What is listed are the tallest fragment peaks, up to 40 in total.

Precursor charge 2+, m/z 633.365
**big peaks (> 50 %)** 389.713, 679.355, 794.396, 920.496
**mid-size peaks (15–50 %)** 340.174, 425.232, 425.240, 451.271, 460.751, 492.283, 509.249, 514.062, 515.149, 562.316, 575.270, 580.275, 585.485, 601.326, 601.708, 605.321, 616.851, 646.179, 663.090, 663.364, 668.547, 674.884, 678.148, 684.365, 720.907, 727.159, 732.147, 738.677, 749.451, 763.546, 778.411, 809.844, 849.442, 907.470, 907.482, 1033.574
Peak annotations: 509.249 is b5, 580.275 is b6 +A, 679.355 is b7 +V, 340.174 is b7^2, 778.411 is b8 +V, 389.713 is b8^2, 849.442 is b9 +A, 425.232 is b9^2, 920.496 is b10 +A, 460.751 is b10^2, 1033.574 is b11 +I
Candidate sequences:
- HGTNVAVVAAILT | 99%
Modifications: none
Chemical formula: C56H96N16O17
Backbone bonds with an ion: 7 of 12
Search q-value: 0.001
Protein: Protein mono-ADP-ribosyltransferase PARP3 (Parp3, Q3ULW8)
Residues: 384-396
Organism: Mus musculus

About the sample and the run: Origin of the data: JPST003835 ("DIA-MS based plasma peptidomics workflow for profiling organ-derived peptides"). Biological source: Mus musculus. Experimental condition: material: liver; extract: endogenous peptide extract. Enzyme field: none; sample not digested. The mass spectrometer used for acquisition was timsTOF HT.